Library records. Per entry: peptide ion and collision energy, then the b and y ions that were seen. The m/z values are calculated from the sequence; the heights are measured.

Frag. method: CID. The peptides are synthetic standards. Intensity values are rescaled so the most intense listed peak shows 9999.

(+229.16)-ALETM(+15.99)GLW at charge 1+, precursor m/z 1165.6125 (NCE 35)
414.291 800 [b2]
543.334 2600 [b3]
644.382 1999 [b4]
791.417 1600 [b5]
848.439 2199 [b6]
865.412 300 [y7]
961.523 9999 [b7]

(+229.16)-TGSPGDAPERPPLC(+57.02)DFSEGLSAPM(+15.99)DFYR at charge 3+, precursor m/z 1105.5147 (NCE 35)
475.271 952 [b3]
485.251 2380 [y3]
599.307 476 [b10++]
744.373 9999 [b6]
815.410 476 [b7]
890.430 4760 [b15++]
1002.435 476 [y8]
1041.505 952 [b9]
1072.002 2380 [b18++]
1157.055 952 [b20++]
1172.541 952 [y10]
1200.571 952 [b21++]
1236.089 1428 [b22++]
1250.567 476 [y21++]
1286.086 9521 [y22++]
1388.615 476 [y12]
1415.647 2380 [b25++]
1420.636 1904 [y25++]
1535.683 1904 [y13]
1570.713 476 [b27++]

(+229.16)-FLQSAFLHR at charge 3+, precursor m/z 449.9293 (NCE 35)
156.593 100 [y2++]
175.119 800 [y1]
213.135 400 [y3++]
286.669 2500 [y4++]
312.178 3601 [y2]
322.187 1999 [y5++]
365.703 1999 [y6++]
377.239 1000 [b1]
425.262 5800 [y3]
490.323 3200 [b2]
572.330 9999 [y4]
587.335 1300 [b8++]
618.381 2199 [b3]
643.367 1600 [y5]
705.413 1800 [b4]
730.399 2700 [y6]
776.450 3100 [b5]
923.519 700 [b6]
1036.603 200 [b7]

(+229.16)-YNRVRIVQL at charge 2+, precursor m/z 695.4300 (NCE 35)
393.234 270 [b1]
459.777 1351 [b5++]
499.317 270 [y8++]
507.276 540 [b2]
516.319 540 [b6++]
565.853 1081 [b7++]
628.414 270 [y5]
629.883 9999 [b8++]
663.378 1892 [b3]
727.482 810 [y6]
883.584 270 [y7]
997.627 540 [y8]

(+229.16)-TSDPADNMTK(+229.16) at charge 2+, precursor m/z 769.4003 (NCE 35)
331.218 300 [b1]
376.276 500 [y1]
418.250 400 [b2]
477.323 500 [y2]
503.265 200 [y7++]
533.277 9999 [b3]
608.364 300 [y3]
701.367 200 [b5]
722.407 3999 [y4]
816.394 3000 [b6]
837.434 400 [y5]
908.471 100 [y6]
930.437 200 [b7]
1005.524 9799 [y7]
1061.477 200 [b8]
1120.551 200 [y8]
1162.525 200 [b9]
1207.583 400 [y9]

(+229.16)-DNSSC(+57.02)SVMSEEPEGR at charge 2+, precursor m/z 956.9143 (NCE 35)
345.197 3100 [b1]
361.183 100 [y3]
458.236 9999 [y4]
459.240 4699 [b2]
546.272 1500 [b3]
587.278 5698 [y5]
633.304 1500 [b4]
684.282 200 [y12++]
716.321 1100 [y6]
793.335 1800 [b5]
803.353 4399 [y7]
880.367 3798 [b6]
934.393 5400 [y8]
979.435 4499 [b7]
1033.462 1300 [y9]
1110.476 4399 [b8]
1120.494 1999 [y10]
1197.508 1800 [b9]
1280.525 1500 [y11]
1326.550 5600 [b10]
1367.557 1400 [y12]
1454.589 1200 [y13]
1455.593 9999 [b11]
1552.646 800 [b12]
1568.632 3200 [y14]
1681.688 1800 [b13]
1738.710 700 [b14]

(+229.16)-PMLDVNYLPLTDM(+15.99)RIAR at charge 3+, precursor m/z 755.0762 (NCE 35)
331.692 5000 [y5++]
662.377 1666 [y5]
686.374 9999 [b4]
739.893 3332 [y12++]
789.427 6664 [y13++]
899.486 6664 [b6]
1045.055 3332 [b16++]
1062.549 3332 [b7]
1175.633 3332 [b8]
1601.845 3332 [b12]

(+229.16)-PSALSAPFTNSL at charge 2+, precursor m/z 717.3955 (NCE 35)
333.177 100 [y3]
414.255 300 [b2]
434.225 300 [y4]
485.292 900 [b3]
581.293 300 [y5]
598.376 1600 [b4]
678.346 7900 [y6]
685.408 9999 [b5]
749.383 1000 [y7]
756.445 9101 [b6]
836.415 1200 [y8]
949.499 900 [y9]
1000.567 1100 [b8]
1020.536 200 [y10]
1101.614 600 [b9]
1215.657 200 [b10]

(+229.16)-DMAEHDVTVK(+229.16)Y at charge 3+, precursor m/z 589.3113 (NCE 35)
345.197 244 [b1]
407.192 1952 [b5++]
464.705 9999 [b6++]
476.238 244 [b2]
514.239 5732 [b7++]
539.339 3171 [y2]
545.808 854 [y7++]
547.275 732 [b3]
564.763 1952 [b8++]
614.297 244 [b9++]
638.407 1952 [y3]
676.317 1586 [b4]
711.368 366 [y10++]
739.455 4026 [y4]
792.926 122 [b10++]
813.376 244 [b5]
838.524 1464 [y5]
953.551 854 [y6]

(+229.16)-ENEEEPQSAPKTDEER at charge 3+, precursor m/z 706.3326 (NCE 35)
304.162 2021 [y2]
325.143 213 [y5++]
433.204 1489 [y3]
437.717 1809 [y7++]
473.256 425 [b2]
516.751 319 [y9++]
548.231 425 [y4]
602.298 1489 [b3]
629.307 6489 [y11++]
649.279 1915 [y5]
731.341 2446 [b4]
734.859 213 [b11++]
758.350 106 [y13++]
777.374 532 [y6]
785.383 425 [b12++]
842.897 1170 [b13++]
860.383 9999 [b5]
874.427 4892 [y7]
879.892 319 [y15++]
907.418 2873 [b14++]
945.464 638 [y8]
971.939 1170 [b15++]
1032.496 1383 [y9]
1085.495 532 [b7]
1172.527 319 [b8]
1243.564 851 [b9]
1257.607 213 [y11]

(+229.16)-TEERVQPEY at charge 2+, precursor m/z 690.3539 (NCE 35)
311.124 100 [y2]
331.218 400 [b1]
373.206 700 [b4++]
408.177 1999 [y3]
422.740 500 [b5++]
460.260 2199 [b2]
486.769 2199 [b6++]
535.296 1000 [b7++]
536.235 800 [y4]
589.303 1200 [b3]
599.817 9999 [b8++]
635.304 100 [y5]
745.404 600 [b4]
791.405 1200 [y6]
844.473 400 [b5]
920.447 2199 [y7]
972.531 1999 [b6]
1049.490 600 [y8]

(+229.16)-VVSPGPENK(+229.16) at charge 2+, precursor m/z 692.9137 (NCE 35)
329.239 3798 [b1]
358.711 200 [y4++]
376.276 2500 [y1]
387.221 200 [y5++]
428.307 4099 [b2]
435.748 900 [y6++]
479.264 500 [y7++]
490.319 1999 [y2]
515.339 5800 [b3]
528.798 300 [y8++]
612.392 500 [b4]
619.361 700 [y3]
669.413 1200 [b5]
716.414 1500 [y4]
766.466 300 [b6]
773.435 2099 [y5]
870.488 9999 [y6]
895.509 1100 [b7]
957.520 4399 [y7]
1009.552 700 [b8]
1056.589 3899 [y8]

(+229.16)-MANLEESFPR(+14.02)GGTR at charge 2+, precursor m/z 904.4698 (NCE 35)
333.188 1000 [y3]
361.211 1999 [b1]
390.210 3501 [y4]
432.248 1600 [b2]
446.243 400 [y8++]
546.291 3401 [b3]
560.326 300 [y5]
575.286 100 [y10++]
631.828 1800 [y11++]
657.379 1200 [y6]
659.375 2800 [b4]
688.849 1000 [y12++]
709.869 1500 [b10++]
724.368 1999 [y13++]
738.379 700 [b11++]
766.890 300 [b12++]
788.417 9999 [b5]
804.448 2400 [y7]
817.414 6000 [b13++]
891.480 4899 [y8]
917.460 8100 [b6]
1004.492 3100 [b7]
1020.522 3501 [y9]
1149.565 800 [y10]
1151.560 3401 [b8]
1248.613 400 [b9]
1262.649 900 [y11]
1376.692 300 [y12]
1418.730 2800 [b10]
1447.729 500 [y13]
1475.751 300 [b11]
1532.773 400 [b12]
1633.821 1300 [b13]